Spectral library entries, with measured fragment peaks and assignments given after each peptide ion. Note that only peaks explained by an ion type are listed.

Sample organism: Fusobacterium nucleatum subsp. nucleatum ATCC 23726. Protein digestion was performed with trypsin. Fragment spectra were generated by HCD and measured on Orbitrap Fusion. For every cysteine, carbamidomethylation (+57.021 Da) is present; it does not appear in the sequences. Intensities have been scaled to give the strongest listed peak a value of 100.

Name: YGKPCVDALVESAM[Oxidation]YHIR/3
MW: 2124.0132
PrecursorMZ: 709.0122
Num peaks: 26
175.119 37 y1
288.205 19 y2
349.187 16 b3
357.161 25 int(PCV)
425.263 30 y3
438.211 16 y7-H2O++
446.203 21 b8++
447.220 23 y7++
472.190 39 int(PCVD)
502.743 22 b9++
588.327 37 y4
656.313 32 int(PCVDAL)
671.360 36 y5-CH4SO
735.368 30 y5
742.402 36 y6-CH4SO
806.402 28 y6
820.368 20 b7
829.434 91 y7-CH4SO
891.408 83 b8
893.426 87 y7
958.477 100 y8-CH4SO
1004.490 94 b9
1022.478 88 y8
1057.550 61 y9-CH4SO
1103.555 16 b10
1121.543 37 y9
Confidence in the match: very strong

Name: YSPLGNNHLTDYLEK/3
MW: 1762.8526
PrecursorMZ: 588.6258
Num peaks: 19
147.113 50 y1
223.108 100 a2
251.104 30 b2
258.145 37 y2-H2O
276.156 37 y2
505.262 28 y13+++
549.278 11 b10++
552.308 37 y4
633.314 25 int(PLGNNH)
652.320 64 y11++
667.331 15 y5
708.863 40 y12++
748.867 14 y13-NH3++
757.392 27 y13++
757.887 31 y13++ 13C
768.380 54 y6
881.453 24 y7
1018.529 14 y8
1303.616 12 y11
Confidence in the match: very strong

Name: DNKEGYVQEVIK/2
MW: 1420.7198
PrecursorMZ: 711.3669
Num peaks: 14
129.102 100 y1-H2O
130.086 28 y1-NH3
136.076 20 immonium Y
147.113 52 y1
260.197 21 y2
341.149 13 b3-NH3
357.178 13 int(VQE)
487.218 21 b4
524.263 11 y9-NH3++
596.834 9 y10++
638.321 37 b11++
715.430 10 y6
935.525 34 y8
1064.549 31 y9
Confidence in the match: very strong

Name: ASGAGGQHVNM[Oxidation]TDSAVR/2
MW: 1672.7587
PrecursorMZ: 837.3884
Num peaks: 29
175.119 33 y1
273.120 10 int(SGAG)
345.227 8 y3
432.259 75 y4
511.233 12 b7-H2O
529.237 10 b7
541.271 9 y10-CH4SO++
547.284 17 y5
573.271 13 y10++
638.302 29 a8
666.298 35 b8
731.368 20 y7-CH4SO
737.373 25 a9
747.367 6 b9-H2O
758.358 6 y15++
765.365 35 b9
805.388 89 precursor-CH4SO++
805.891 100 precursor-CH4SO++ 13C
828.388 15 precursor-H2O++
828.879 9 precursor-NH3++
829.379 13 precursor-NH3++ 13C
845.414 69 y8-CH4SO
879.423 9 b10
909.405 32 y8
944.481 56 y9-CH4SO
1008.479 20 y9
1081.536 49 y10-CH4SO
1145.533 20 y10
1178.524 9 b13-CH4SO
Confidence in the match: very strong

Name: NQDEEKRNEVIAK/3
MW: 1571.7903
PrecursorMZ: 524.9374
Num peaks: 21
147.113 70 y1
200.139 13 y2-H2O
218.150 78 y2
226.083 27 b2-NH3
243.109 26 b2
244.094 8 int(QD)
331.233 29 y3
415.255 14 y7++
430.305 18 y4
479.290 18 y8++
519.268 9 precursor-NH3+++
599.323 19 y10-H2O++
608.329 30 y10++
621.794 9 b10++
656.837 13 y11-H2O++
657.343 17 y11-NH3++
657.841 18 y11-NH3++ 13C
665.854 97 y11++
666.356 100 y11++ 13C
721.372 39 y12-NH3++
729.882 23 y12++
Confidence in the match: very strong

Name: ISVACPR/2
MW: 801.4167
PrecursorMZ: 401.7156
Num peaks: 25
112.087 4 immonium R-NH3
133.043 8 immonium C(cam)
143.117 3 int(VA-CO)
158.092 4 y1-NH3
159.113 12 int(SV-CO)
171.113 3 int(VA)
173.128 23 a2
175.118 15 y1
183.112 6 b2-H2O
187.107 5 int(SV)
201.123 14 b2
232.076 3 int(AC)
255.145 54 y2-NH3
258.143 5 int(SVA)
272.171 17 y2
282.184 2 b3-H2O
331.142 3 int(VAC)
415.177 12 y3-NH3
418.175 2 int(SVAC)
432.205 14 y3
485.231 1 y4-H2O
503.240 55 y4
602.308 47 y5
671.327 5 y6-H2O
689.339 100 y6
Confidence in the match: very strong